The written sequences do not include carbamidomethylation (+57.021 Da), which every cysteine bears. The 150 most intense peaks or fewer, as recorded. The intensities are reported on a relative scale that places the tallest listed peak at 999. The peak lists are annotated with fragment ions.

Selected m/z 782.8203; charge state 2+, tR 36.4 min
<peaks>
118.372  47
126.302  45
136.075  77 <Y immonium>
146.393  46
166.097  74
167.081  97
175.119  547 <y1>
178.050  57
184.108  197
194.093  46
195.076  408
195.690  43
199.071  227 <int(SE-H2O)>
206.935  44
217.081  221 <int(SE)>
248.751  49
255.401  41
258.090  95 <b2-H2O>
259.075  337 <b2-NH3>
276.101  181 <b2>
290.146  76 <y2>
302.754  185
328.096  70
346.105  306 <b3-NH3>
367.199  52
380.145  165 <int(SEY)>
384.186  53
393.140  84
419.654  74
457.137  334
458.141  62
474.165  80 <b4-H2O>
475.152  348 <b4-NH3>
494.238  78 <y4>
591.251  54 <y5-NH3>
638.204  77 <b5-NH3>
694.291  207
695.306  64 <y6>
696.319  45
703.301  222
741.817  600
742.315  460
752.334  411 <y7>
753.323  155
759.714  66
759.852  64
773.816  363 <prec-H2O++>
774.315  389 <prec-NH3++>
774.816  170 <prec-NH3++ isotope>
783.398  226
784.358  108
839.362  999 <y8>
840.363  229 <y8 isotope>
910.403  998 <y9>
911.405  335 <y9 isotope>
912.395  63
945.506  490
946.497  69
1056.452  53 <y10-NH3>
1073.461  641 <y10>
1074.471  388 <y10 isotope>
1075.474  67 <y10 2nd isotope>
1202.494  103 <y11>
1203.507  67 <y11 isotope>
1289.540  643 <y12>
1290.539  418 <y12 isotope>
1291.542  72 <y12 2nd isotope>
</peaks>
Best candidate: QM[Oxidation]SEYASGSNGFDR
Conf.: 99%
Mods: oxidation on M2
Molecular formula: C63H93N19O26S
Calculated mass: 1563.6260 Da
Precursor mass error: +0.0 ppm
Intensity explained: 66%
Backbone bonds with an ion: 10 of 13
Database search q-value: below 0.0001
Protein: CG16985 protein (BcDNA:RE30174, Q9VZZ6)
Observed mass: 1563.626 Da

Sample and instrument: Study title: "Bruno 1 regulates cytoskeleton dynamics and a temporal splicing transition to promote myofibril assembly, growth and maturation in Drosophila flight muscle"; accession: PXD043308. This one is from Drosophila melanogaster. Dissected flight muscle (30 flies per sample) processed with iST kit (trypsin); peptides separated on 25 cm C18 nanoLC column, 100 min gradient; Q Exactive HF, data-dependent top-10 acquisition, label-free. The sample: material: flight muscle. The enzyme used for digestion was trypsin. Acquisition: HCD on Q Exactive HF.